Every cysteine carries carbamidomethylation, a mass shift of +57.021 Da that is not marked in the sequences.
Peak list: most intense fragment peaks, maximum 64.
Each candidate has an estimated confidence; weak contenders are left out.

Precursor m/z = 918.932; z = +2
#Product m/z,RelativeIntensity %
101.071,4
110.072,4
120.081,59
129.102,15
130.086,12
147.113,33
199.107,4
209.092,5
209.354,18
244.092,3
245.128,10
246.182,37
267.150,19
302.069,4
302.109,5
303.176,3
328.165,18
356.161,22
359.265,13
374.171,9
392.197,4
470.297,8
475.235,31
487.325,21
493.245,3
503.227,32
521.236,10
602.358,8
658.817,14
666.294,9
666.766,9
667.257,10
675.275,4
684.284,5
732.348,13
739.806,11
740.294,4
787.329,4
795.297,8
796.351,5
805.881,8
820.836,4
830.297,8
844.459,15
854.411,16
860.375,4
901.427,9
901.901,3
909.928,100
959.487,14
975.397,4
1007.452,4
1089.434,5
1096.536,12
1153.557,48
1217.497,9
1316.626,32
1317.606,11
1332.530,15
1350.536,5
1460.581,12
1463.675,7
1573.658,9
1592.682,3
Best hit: EPFFYGHDNQDQLVK
Chance of being right: 99%
Modifications: none | Calculated mass: 1835.8479 Da | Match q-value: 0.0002 | Order taken from the database: N9-Q10
Labelled peaks:
- 101.071: imm(Q)
- 110.072: imm(H)
- 120.081: imm(F)
- 129.102: y1-H2O
- 130.086: y1-NH3
- 147.113: y1
- 199.107: a2
- 209.092: b2-H2O
- 244.092: int. QD
- 245.128: int. PF
- 246.182: y2
- 356.161: b3-H2O
- 359.265: y3
- 374.171: b3
- 392.197: int. PFF
- 470.297: y4-NH3
- 487.325: y4
- 493.245: a4
- 503.227: b4-H2O
- 521.236: b4
- 602.358: y5
- 658.817: y11++
- 666.294: b5-H2O
- 666.766: b11-H2O++
- 667.257: b11-NH3++
- 732.348: y12++
- 739.806: b12++
- 787.329: b13-H2O++
- 796.351: b13++
- 805.881: y13++
- 844.459: y7
- 854.411: y14++
- 860.375: b7-H2O
- 909.928: prec-H2O++
- 959.487: y8
- 975.397: b8-H2O
- 1089.434: b9-H2O
- 1096.536: y9
- 1153.557: y10
- 1217.497: b10-H2O
- 1316.626: y11
- 1332.530: b11-H2O
- 1350.536: b11
- 1460.581: b12-H2O
- 1463.675: y12
- 1573.658: b13-H2O

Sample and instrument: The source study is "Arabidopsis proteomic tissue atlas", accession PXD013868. The sample comes from Arabidopsis thaliana. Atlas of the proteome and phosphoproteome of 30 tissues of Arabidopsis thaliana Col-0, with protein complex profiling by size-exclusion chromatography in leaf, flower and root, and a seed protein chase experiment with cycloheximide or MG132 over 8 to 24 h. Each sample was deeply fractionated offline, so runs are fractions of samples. Proteolytic enzyme: trypsin. Run on Q Exactive HF, fragmented with HCD.